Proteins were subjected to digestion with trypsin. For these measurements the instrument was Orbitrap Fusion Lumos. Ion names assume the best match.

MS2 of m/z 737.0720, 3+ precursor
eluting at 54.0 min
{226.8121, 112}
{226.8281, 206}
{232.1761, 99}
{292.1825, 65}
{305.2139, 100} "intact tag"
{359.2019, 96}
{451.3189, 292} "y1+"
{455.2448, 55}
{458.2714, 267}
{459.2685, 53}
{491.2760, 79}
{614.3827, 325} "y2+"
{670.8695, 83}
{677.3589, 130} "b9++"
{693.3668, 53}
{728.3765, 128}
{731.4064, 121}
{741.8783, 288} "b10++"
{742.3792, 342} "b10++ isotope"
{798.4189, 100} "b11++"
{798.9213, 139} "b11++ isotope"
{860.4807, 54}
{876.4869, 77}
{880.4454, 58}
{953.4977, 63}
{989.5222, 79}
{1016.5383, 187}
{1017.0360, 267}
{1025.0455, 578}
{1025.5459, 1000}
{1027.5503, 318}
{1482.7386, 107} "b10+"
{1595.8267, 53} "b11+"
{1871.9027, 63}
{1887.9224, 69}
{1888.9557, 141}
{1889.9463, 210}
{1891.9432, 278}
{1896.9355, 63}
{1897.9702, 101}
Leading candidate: [TMTpro]-TLRENGTYNEIYK[TMTpro] - 90%
Chemical formula: C86[13C]14H159N21[15N]4O30
Share of listed intensity explained: 27%
Backbone bonds with an ion: 4 of 12
Measured neutral mass: 2208.194 Da